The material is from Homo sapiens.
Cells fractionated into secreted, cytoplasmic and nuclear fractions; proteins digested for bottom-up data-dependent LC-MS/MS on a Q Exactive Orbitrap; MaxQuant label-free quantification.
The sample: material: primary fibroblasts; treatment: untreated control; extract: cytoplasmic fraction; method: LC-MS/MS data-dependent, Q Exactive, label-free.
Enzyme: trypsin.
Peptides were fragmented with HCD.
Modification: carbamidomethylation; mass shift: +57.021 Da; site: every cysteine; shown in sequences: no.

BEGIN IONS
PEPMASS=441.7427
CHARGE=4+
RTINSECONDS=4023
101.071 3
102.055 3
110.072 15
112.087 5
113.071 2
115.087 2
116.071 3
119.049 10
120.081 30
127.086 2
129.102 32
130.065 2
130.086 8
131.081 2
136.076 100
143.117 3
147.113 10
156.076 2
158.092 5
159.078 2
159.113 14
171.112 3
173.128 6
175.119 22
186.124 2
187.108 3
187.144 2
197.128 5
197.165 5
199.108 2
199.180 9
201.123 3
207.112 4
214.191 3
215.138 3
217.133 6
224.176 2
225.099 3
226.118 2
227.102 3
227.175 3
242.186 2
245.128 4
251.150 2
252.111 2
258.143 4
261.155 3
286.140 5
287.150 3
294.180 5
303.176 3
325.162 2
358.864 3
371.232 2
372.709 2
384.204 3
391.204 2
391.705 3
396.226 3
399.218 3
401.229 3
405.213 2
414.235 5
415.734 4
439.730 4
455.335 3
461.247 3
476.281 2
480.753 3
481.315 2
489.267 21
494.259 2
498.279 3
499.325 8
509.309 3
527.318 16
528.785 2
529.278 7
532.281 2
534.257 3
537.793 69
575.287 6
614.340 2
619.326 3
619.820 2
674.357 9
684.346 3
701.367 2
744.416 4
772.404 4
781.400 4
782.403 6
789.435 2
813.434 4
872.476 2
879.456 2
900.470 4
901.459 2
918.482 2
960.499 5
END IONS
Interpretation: KLN(+0.98)GLYPFRVNSAQR (secure)
Molecular formula: C79H126N24O22
Neutral mass: 1762.942 Da
Annotation: 101.071 is immonium Q, 112.087 is immonium R-NH3, 120.081 is immonium F, 131.081 is int SA-CO, 136.076 is immonium Y, 143.117 is int GL-CO, 158.092 is y1-NH3, 159.078 is int SA, 171.112 is int GL, 175.119 is y1, 199.108 is b4-NH3^2, 214.191 is a2, 217.133 is int PF-CO, 224.176 is b2-H2O, 242.186 is b2, 245.128 is int PF, 286.140 is int LN(+0.98)G, 303.176 is y2, 358.864 is y9^3, 396.226 is b4-H2O, 401.229 is int PFR, 414.235 is b4, 415.734 is y7^2, 461.247 is y4, 480.753 is y8-NH3^2, 489.267 is y8^2, 499.325 is a5, 509.309 is b5-H2O, 527.318 is b5, 528.785 is y9-H2O^2, 529.278 is y9-NH3^2, 537.793 is y9^2, 575.287 is y5, 614.340 is int PFRVN, 619.326 is y10^2, 674.357 is y6, 701.367 is int PFRVNS, 813.434 is y7-NH3, 960.499 is y8-NH3